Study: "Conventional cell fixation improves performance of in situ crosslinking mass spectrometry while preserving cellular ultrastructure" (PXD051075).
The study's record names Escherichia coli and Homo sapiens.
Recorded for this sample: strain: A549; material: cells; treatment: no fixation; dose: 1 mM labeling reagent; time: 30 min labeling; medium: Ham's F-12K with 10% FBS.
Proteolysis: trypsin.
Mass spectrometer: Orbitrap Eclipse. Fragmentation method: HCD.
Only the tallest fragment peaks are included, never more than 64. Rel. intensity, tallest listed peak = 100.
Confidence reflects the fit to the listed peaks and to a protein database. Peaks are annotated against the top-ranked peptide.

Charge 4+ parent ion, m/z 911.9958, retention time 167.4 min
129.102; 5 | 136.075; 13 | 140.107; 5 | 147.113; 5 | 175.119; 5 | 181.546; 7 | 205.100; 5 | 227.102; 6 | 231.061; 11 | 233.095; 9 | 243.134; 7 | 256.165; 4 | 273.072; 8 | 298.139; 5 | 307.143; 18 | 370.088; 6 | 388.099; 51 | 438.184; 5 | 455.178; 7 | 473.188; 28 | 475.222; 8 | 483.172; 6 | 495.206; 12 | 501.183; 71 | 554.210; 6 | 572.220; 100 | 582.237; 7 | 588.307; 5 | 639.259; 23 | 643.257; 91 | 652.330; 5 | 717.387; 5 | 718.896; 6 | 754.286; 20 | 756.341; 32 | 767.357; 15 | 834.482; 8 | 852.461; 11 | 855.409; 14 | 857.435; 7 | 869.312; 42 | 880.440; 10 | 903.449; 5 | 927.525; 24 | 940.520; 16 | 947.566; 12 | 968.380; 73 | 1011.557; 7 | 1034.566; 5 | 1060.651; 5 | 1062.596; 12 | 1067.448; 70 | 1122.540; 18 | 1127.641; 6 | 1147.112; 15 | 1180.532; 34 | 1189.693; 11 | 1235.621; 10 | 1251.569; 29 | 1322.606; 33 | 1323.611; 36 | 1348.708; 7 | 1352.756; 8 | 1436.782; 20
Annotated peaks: {"y1": 147.113, "y9": 940.520, "y10": 1011.557, "y15": 1436.782, "y15 2+": 718.896, "y23 2+": 1147.112, "b8": 834.482, "b9": 947.566, "b10": 1060.651, "b11": 1189.693, "b12": 1352.756, "y1-H2O": 129.102, "Y immonium": 136.075}
Candidates: {"LLHINATALLEYPEYSGPLLPASAVAPGPSALDRK": 0.90}
Mods: none; Elemental formula: C167H266N42O49; Calculated mass: 3643.9614 Da; Matched intensity: 11%; Bonds covered: 9 of 34; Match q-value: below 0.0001; Protein: FAST kinase domain-containing protein 4 (TBRG4, Q969Z0); Location: 454-488; Species: Homo sapiens; Measured neutral mass: 3643.954 Da; Order not shown by the fragments: L1-A8, P13-L20, P21-V25, P27-R34
Apparently also in the isolation window: TMLELLNQLDGFEATK (2+, m/z 911.97): b2 233.095, b4 475.222, b5 588.307, y6 652.330, y7 767.357, y8 880.440, y10 1122.540, y11 1235.621, y12 1348.708